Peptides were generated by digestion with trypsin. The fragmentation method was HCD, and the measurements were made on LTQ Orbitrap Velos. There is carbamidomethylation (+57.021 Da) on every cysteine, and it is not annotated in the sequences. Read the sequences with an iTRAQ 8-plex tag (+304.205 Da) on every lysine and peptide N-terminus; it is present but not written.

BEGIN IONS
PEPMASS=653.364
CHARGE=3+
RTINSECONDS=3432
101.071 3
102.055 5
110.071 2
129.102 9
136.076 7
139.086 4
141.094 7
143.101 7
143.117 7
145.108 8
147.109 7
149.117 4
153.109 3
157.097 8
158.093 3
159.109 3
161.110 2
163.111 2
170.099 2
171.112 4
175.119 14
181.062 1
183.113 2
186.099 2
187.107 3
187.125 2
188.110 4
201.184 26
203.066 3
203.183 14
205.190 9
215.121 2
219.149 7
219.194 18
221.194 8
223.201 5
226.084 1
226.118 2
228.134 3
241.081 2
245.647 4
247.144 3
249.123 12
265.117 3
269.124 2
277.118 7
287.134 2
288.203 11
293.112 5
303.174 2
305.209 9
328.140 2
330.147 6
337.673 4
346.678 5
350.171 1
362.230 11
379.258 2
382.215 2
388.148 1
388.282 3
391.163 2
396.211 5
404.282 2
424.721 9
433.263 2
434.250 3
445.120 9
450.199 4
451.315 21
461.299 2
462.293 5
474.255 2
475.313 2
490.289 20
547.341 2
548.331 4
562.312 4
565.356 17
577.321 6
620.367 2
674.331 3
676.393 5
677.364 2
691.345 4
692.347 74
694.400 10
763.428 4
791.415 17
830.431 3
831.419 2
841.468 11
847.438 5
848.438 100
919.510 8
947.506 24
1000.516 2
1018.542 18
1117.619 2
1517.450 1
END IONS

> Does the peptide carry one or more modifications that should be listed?
Nope.

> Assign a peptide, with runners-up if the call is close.
GQSDVGVAVFENK
ID confidence: 99%
Also possible: n/a

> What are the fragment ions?
451.315 [y1], 565.356 [y2], 694.400 [y3], 841.468 [y4], 362.230 [b1], 490.289 [b2], 577.321 [b3], 692.347 [b4], 791.415 [b5], 848.438 [b6], 947.506 [b7], 1018.542 [b8], 1117.619 [b9], 547.341 [y2-H2O], 548.331 [y2-NH3], 676.393 [y3-H2O], 674.331 [b4-H2O], 830.431 [b6-H2O], 462.293 [a2], 763.428 [a5], 919.510 [a7], 129.102 [internal VG-CO], 143.117 [internal VA-CO], 157.097 [internal VG], 171.112 [internal VA], 203.066 [internal SD], 219.149 [internal VF-CO], 228.134 [internal GVA], 247.144 [internal VF], 249.123 [internal FE-CO], 277.118 [internal FE], 391.163 [internal FEN], 101.071 [Imm-Q], 102.055 [Imm-E], 305.209 [intact tag]

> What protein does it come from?
Kelch-like family member 13 (Klhl13, F1LM44, Rattus norvegicus), residues 581 to 593 (not unique: other genes encoding it, 1).

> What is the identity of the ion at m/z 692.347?
m/z 692.347 is b4: the first 4 residues (GQSD), charge 1+.

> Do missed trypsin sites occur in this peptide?
No missed cleavages.